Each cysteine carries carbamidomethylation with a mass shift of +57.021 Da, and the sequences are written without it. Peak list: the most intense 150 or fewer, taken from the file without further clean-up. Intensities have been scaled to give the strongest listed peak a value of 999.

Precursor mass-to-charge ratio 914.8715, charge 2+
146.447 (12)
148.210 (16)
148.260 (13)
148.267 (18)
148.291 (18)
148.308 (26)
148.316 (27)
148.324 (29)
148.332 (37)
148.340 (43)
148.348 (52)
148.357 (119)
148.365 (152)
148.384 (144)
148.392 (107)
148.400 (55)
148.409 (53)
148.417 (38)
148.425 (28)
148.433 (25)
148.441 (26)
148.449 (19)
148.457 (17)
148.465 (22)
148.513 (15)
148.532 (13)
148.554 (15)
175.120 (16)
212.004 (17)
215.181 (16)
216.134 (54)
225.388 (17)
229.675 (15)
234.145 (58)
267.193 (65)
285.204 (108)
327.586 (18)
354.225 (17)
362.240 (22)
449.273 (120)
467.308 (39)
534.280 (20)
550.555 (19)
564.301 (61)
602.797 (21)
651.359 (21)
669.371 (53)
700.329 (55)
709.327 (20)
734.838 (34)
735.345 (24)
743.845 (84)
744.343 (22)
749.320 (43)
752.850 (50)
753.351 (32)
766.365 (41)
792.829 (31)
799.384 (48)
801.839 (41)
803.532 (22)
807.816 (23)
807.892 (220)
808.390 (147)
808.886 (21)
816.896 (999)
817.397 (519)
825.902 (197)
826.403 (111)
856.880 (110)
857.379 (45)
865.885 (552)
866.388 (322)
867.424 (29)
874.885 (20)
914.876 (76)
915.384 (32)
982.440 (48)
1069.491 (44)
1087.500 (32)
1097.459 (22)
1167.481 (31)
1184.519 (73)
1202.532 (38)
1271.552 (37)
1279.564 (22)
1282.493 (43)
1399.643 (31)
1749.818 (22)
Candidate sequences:
* RKS[Phospho]LS[Phospho]DSESDDSKSK (probable)
PTMs: phosphorylation on S3 and phosphorylation on S5
Stretches of unproven order: R1-K2, S3-S5, S7-E8, S9-D10, S14-K15
Assignments: y2-H2O = 216.134 | y2 = 234.145 | b2-H2O = 267.193 | b2 = 285.204 | b3-H3PO4 = 354.225 | y3 = 362.240 | y4 = 449.273 | b4-H3PO4 = 467.308 | y5 = 564.301 | y7 = 766.365 | b14-H3PO4^2 = 792.829 | prec-H3PO4^2 = 865.885 | prec-H3PO4^2 isotope = 866.388 | prec^2 = 914.876 | prec^2 isotope = 915.384 | y9 = 982.440 | y10 = 1097.459 | b10-H3PO4 = 1167.481 | y12-H3PO4 = 1279.564 | b11-H3PO4 = 1282.493

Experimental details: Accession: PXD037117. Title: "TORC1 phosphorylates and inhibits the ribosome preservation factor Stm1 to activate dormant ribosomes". The study's record names Saccharomyces cerevisiae and Homo sapiens. The sample: extract: phosphopeptides (Fe(III)-IMAC enrichment). The data come from Orbitrap Fusion Lumos.